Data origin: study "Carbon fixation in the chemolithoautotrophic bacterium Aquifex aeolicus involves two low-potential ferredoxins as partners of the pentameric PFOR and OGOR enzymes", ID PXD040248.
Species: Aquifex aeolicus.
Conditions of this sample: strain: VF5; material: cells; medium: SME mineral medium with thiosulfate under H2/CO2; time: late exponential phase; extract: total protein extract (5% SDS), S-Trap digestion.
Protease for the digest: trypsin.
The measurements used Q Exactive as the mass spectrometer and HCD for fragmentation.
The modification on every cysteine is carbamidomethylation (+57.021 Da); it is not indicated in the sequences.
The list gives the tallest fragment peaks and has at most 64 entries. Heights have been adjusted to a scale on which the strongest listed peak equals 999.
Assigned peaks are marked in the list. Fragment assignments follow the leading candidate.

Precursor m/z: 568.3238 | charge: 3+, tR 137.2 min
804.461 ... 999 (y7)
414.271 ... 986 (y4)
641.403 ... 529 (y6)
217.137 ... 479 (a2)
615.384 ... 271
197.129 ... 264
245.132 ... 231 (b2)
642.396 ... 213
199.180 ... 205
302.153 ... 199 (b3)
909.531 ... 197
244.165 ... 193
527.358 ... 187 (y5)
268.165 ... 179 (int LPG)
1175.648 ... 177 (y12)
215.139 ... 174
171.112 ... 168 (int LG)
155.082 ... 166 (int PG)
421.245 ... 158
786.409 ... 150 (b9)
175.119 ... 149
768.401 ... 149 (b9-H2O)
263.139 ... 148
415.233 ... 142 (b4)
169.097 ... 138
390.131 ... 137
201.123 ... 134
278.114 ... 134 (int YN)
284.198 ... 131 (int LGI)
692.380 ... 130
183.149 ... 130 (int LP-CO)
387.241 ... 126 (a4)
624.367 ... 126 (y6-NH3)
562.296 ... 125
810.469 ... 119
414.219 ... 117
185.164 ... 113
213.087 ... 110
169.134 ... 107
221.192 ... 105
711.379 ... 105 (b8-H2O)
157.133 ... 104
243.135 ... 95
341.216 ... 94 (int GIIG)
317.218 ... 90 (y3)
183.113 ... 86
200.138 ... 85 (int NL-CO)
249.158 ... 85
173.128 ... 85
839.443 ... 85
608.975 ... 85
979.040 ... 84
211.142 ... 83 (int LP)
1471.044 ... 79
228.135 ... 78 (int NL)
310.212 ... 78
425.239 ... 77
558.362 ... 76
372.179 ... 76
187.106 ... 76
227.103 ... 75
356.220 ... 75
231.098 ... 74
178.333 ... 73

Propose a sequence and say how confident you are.
MLGIIGGSGLYNLPGIK
Certainty: confident
Next best: n/a

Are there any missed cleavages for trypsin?
None were missed.

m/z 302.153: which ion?
The peak at m/z 302.153 is the ion b3, which here means the first 3 residues (MLG), charge 1+.

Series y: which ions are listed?
y3, y4, y5, y6, y7 and y12.

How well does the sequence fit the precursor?
Calc. m/z 568.3235, error +0.5 ppm.